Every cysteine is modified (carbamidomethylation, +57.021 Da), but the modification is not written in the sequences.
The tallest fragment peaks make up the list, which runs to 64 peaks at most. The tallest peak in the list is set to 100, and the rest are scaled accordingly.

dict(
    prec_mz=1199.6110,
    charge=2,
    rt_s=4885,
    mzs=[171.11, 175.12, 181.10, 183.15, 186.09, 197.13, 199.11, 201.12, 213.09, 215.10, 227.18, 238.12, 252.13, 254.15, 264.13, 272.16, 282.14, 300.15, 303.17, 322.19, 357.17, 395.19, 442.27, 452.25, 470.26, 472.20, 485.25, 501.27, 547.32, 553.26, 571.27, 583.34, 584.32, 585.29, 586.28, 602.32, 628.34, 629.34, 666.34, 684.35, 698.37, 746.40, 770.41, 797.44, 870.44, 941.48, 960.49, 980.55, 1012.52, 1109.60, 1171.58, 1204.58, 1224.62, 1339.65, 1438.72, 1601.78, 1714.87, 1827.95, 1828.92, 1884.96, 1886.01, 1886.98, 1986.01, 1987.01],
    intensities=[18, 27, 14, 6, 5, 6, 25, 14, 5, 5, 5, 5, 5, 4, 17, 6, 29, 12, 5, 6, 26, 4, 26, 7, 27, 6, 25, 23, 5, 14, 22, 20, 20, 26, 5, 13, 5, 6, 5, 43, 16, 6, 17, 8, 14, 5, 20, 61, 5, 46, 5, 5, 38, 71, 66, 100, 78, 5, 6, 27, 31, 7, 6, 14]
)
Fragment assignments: 175.12 -> y1+ +R, 322.19 -> y2+ +F, 485.25 -> y3+ +Y, 584.32 -> y4+ +V, 770.41 -> y6+ +SV, 980.55 -> y8+ +PI, 1109.60 -> y9+ +E, 1224.62 -> y10+ +D, 1339.65 -> y11+ +D, 1438.72 -> y12+ +V, 1601.78 -> y13+ +Y, 1714.87 -> y14+ +L, 1827.95 -> y15+ +I, 1884.96 -> y16+ +G, 1986.01 -> y17+ +T, 215.10 -> b2+ +VD, 571.27 -> b6+, 684.35 -> b7+ +I, 797.44 -> b8+ +L, 960.49 -> b9+ +Y, 395.19 -> b4-H2O+, 553.26 -> b6-H2O+, 666.34 -> b7-H2O+, 171.11 -> internal GI, 181.10 -> internal PT-H2O, 199.11 -> internal PT, 201.12 -> internal IS, 213.09 -> internal DP, 227.18 -> internal IL, 254.15 -> internal TGI-H2O, 272.16 -> internal TGI, 282.14 -> internal PTT-H2O, 300.15 -> internal PTT, 357.17 -> internal PTTG, 470.26 -> internal PTTGI, 583.34 -> internal PTTGIL
Shortlist:
- VDPTTGILYVDDEPISVVYFR	99%
Molecular formula: C111H168N24O35
Precursor error: -1.2 ppm
Backbone bonds with an ion: 16 of 20
Protein match: glutathione synthase (PTTT1_LOCUS43518, A0A8J9SDX4)
Protein's organism: Phaeodactylum tricornutum

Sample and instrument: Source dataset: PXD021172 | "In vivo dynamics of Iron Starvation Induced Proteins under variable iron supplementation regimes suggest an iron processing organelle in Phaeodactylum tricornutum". The sample was obtained from Phaeodactylum tricornutum. Conditions of this sample: material: cells. Digested with trypsin. Analysis was carried out on Q Exactive Plus.